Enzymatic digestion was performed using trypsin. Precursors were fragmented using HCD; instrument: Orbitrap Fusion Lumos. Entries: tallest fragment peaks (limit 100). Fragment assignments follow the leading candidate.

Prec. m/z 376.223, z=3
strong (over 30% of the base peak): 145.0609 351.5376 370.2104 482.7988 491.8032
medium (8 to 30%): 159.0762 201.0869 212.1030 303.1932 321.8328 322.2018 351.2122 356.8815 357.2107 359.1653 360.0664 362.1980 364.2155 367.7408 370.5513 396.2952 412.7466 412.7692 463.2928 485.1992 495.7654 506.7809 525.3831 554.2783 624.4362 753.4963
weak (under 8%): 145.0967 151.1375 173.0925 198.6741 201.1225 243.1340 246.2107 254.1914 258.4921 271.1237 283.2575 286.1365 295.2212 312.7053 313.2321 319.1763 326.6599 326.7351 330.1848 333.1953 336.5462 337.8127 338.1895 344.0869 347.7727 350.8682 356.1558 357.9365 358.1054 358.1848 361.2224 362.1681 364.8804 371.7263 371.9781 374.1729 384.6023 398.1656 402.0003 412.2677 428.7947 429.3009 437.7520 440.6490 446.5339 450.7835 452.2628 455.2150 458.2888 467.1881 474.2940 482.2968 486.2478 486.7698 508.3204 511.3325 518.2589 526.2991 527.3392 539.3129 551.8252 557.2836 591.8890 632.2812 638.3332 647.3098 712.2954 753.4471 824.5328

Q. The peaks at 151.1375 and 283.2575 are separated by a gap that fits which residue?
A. It works out to 132.1200, which fits lysine (K) with a SILAC label (residue mass 132.1201).

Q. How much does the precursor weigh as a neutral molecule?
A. 1125.647 Da [(m/z − 1.00728) × 3].

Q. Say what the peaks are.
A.
mz,ion
151.1375,y(1)
283.2575,y(2)
198.6741,y(3)(2+)
525.3831,y(4)
753.4963,y(6)
824.5328,y(7)
412.7692,y(7)(2+)
463.2928,y(8)(2+)
491.8032,y(9)(2+)
145.0609,b(2)
254.1914,y(4)-18(2+)
482.7988,y(9)-18(2+)
356.1558,b(5)-18
485.1992,b(6)-18
370.5513,parent-17(3+)

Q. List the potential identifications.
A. GSGTAEVELK[Label:2H(4)]K[Label:2H(4)] (prob. 99%)

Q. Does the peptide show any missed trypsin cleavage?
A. None were missed.

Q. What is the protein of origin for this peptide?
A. Pyruvate kinase PKM (PKM, P14618), residues 126 to 136.